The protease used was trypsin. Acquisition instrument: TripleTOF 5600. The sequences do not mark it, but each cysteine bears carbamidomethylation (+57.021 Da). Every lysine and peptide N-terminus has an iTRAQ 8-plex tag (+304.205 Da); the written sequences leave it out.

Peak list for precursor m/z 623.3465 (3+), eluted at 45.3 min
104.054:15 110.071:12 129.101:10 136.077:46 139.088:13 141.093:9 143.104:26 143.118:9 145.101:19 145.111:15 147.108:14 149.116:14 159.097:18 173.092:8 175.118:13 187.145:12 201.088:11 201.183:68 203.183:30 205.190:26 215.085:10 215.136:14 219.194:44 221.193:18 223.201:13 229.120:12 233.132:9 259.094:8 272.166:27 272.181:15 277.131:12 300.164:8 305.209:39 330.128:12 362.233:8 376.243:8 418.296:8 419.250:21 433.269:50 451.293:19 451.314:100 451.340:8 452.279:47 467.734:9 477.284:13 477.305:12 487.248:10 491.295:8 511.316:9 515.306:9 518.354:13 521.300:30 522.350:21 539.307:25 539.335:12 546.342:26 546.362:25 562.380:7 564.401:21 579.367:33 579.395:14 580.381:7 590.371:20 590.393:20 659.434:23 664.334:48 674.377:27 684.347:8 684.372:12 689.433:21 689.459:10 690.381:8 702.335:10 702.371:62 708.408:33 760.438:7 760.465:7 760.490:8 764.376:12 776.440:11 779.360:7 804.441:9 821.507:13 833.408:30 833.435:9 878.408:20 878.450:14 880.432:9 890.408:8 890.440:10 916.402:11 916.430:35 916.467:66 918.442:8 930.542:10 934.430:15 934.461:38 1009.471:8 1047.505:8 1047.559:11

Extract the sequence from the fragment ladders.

Precursor at m/z 623.3465 and 3+, hence neutral mass 1867.018 Da.

y series read C-terminus first; origin at water plus a proton (19.018):
y1 451.314: +432.296 = K(+304.21)
y2 522.350: +71.036 = A
y3 579.367: +57.017 = G
y4 708.408: +129.041 = E
y5 821.507: +113.099 = L/I
From the final y ion to the full peptide (MH+): 1046.52 = an open gap

b series from the N-terminal end, starting value H+ (1.007):
b1 452.279: +451.272 = F with the terminal +304.21
b2 539.307: +87.028 = S
b3 702.371: +163.064 = Y
b4 833.408: +131.037 = M
b5 934.461: +101.053 = T
b6 1047.559: +113.098 = L/I

Sequence matched: FSYMTIIEGAK (theoretical mass 1867.037 Da). These steps cannot tell L from I.

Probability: 99%
Labelled peaks: 451.31 y1 | 916.47 b5-H2O | 702.37 b3 | 452.28 b1 | 136.08 immonium Y | 305.21 intact tag | 934.46 b5 | 579.37 y3 | 708.41 y4 | 521.30 b2-H2O | 833.41 b4 | 674.38 a3 | 539.31 b2 | 522.35 y2 | 104.05 immonium M | 821.51 y5 | 684.37 b3-H2O | 1047.56 b6 | 511.32 a2